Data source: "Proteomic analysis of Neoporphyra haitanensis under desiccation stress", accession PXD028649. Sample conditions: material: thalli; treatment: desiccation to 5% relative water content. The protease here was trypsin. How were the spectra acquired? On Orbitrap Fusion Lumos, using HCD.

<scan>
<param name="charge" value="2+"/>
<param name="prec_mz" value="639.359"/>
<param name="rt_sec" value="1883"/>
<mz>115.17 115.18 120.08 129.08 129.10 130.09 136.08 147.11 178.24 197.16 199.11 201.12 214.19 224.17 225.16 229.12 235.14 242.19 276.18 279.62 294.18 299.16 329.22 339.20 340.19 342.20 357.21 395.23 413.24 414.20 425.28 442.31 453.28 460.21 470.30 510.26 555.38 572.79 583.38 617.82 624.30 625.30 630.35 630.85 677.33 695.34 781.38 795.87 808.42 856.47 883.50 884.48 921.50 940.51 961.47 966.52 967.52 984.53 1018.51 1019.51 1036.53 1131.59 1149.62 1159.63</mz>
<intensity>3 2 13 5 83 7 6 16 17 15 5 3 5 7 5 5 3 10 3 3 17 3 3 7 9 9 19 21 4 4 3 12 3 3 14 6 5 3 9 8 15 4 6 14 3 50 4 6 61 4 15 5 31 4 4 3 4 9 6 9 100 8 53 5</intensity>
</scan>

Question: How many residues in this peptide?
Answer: It contains 11 residues.

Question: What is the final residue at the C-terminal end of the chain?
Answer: Lysine, K.

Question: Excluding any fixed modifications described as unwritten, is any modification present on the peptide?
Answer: No reportable modification.

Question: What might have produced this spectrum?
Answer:
- KLDIIANDTFK | 0.99

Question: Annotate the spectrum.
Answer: 120.08 (F immonium); 129.10 (y1-H2O); 130.09 (y1-NH3); 147.11 (y1); 201.12 (int(LD-CO)); 214.19 (a2); 224.17 (b2-H2O); 225.16 (b2-NH3); 229.12 (int(LD)); 242.19 (b2); 294.18 (y2); 329.22 (a3); 339.20 (b3-H2O); 340.19 (b3-NH3); 342.20 (int(LDI)); 357.21 (b3); 395.23 (y3); 413.24 (int(DIIA)); 414.20 (int(IAND)); 442.31 (a4); 470.30 (b4); 510.26 (y4); 583.38 (b5); 624.30 (y5); 630.35 (prec-H2O(2+)); 630.85 (prec-NH3(2+)); 677.33 (y6-H2O); 695.34 (y6); 808.42 (y7); 883.50 (b8); 921.50 (y8); 966.52 (b9-H2O); 967.52 (b9-NH3); 984.53 (b9); 1018.51 (y9-H2O); 1019.51 (y9-NH3); 1036.53 (y9); 1131.59 (b10); 1149.62 (y10)